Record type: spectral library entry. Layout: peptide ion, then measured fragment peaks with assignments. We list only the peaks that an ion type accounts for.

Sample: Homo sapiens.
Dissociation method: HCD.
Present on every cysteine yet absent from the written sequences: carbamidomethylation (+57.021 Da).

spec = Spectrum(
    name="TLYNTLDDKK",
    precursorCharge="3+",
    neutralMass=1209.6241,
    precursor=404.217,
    data=[(129.103,24,"y1-H2O"),(130.087,5,"y1-NH3"),(136.077,59,"imm(Y)"),(147.114,11,"y1"),(187.145,100,"a2"),(197.130,6,"b2-H2O"),(215.140,18,"b2"),(216.099,4,"internal NT"),(244.130,5,"y4-H2O 2+"),(249.161,10,"internal LY-CO"),(250.120,2,"internal YN-CO"),(275.210,23,"y2"),(277.157,2,"internal LY"),(278.115,13,"internal YN"),(351.197,2,"y6-H2O 2+"),(361.153,4,"internal YNT-H2O"),(379.164,6,"internal YNT"),(390.237,10,"y3"),(408.222,2,"y7-H2O 2+"),(417.224,2,"y7 2+"),(487.252,2,"y4-H2O"),(489.749,7,"y8-H2O 2+"),(490.247,7,"y8-NH3 2+"),(492.249,2,"b4"),(498.757,13,"y8 2+"),(505.265,22,"y4"),(555.298,4,"y9 2+"),(575.287,5,"b5-H2O"),(593.296,2,"b5"),(618.346,12,"y5"),(701.387,2,"y6-H2O"),(719.397,25,"y6"),(815.427,5,"y7-H2O"),(833.439,17,"y7")]
)
Confidence: high, 99%